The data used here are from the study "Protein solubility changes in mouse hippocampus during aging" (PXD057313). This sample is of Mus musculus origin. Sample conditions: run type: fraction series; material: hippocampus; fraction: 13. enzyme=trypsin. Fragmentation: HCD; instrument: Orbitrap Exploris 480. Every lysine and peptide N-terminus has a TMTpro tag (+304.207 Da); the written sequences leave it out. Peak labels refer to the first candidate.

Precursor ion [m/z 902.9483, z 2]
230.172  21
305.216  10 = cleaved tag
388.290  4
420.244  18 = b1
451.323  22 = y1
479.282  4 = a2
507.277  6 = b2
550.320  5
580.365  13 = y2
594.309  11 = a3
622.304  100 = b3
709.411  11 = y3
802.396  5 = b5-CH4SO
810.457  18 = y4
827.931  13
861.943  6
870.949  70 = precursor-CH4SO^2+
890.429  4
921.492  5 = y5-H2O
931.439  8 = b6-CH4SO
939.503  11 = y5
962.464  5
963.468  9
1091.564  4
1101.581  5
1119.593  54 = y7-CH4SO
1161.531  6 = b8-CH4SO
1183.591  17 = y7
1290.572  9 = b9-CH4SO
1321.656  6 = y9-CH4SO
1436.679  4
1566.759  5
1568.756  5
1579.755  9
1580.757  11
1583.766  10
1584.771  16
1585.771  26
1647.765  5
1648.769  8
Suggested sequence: DSDPM[+15.9949]ETEEK (confidence 0.99)
Elemental formula: C62[13C]14H123N13[15N]4O30S
Theoretical neutral mass: 1803.8694 Da
Share of listed intensity explained: 70%
Bond coverage: 8 of 9
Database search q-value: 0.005
Protein match: 26S proteasome non-ATPase regulatory subunit 1 (Psmd1, Q3TXS7)
Species: Mus musculus
Neutral mass: 1803.882 Da
Stretches of unproven order: P4-M5